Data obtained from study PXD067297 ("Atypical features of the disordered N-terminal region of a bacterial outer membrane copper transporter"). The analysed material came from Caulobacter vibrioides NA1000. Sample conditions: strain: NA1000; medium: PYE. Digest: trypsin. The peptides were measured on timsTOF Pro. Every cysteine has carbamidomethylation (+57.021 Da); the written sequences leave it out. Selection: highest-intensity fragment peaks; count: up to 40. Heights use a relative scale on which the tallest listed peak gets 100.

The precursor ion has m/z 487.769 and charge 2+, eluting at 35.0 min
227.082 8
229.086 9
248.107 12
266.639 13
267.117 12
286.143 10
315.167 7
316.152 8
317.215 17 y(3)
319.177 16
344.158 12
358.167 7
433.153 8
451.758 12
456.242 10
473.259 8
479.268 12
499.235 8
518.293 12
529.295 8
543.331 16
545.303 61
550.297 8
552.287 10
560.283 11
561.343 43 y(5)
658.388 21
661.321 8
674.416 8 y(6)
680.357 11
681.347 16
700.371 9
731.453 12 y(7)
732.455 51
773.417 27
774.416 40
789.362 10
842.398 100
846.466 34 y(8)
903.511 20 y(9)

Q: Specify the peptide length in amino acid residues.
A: 10 residues long.

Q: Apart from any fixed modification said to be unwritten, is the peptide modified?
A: Modified: yes (deamidation on N3).

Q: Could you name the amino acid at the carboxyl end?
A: It is lysine (K).

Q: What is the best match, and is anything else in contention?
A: AGN(deam)GIMIGLK (prob. 98%)

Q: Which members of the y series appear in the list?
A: y3, y5, y6, y7, y8 and y9.

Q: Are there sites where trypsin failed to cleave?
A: The peptide contains none.

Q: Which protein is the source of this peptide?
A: Glyoxalase family protein (CCNA_02610, A0A0H3CB31), residues 62 to 71.